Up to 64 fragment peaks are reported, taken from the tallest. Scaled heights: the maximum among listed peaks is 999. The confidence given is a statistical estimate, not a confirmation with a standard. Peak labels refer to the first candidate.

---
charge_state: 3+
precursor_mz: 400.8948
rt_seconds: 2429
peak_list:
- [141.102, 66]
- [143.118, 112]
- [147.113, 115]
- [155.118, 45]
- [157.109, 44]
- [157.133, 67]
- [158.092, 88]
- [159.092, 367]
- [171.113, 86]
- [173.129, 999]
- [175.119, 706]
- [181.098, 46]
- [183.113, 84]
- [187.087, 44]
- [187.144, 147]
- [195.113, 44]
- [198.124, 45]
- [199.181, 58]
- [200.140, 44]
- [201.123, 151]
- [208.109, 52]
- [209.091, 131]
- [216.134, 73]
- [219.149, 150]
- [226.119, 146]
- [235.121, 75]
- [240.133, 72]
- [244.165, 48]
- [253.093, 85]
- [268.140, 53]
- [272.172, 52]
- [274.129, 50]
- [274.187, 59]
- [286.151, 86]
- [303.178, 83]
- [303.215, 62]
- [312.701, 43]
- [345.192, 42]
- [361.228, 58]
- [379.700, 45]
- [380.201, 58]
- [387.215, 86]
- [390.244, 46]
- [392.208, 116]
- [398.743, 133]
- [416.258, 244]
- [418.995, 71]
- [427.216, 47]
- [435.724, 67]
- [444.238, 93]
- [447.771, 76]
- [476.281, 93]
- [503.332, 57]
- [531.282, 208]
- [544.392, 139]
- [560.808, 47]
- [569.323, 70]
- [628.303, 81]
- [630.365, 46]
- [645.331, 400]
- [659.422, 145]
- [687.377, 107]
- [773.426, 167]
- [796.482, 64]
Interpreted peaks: y1-H2O at 157.109 | y1-NH3 at 158.092 | a2 at 173.129 | y1 at 175.119 | b2-H2O at 183.113 | b2 at 201.123 | y2-NH3 at 286.151 | y2 at 303.178 | y6++ at 387.215 | y3 at 416.258 | y7-NH3++ at 435.724 | y7++ at 444.238 | y4 at 531.282 | y5-NH3 at 628.303 | y5 at 645.331 | y6 at 773.426
Proposed sequence: SLINKNDLQR (99%)
Calculated mass: 1199.6622 Da
Precursor error: +0.3 ppm
Intensity explained: 48%
Cleavages seen: 8 of 9
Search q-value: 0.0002
Organism: Equus caballus
Stretches of unproven order: S1-L2

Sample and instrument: The sample analysed here came from Equus caballus. Cleavage enzyme: trypsin. Fragmentation used: HCD.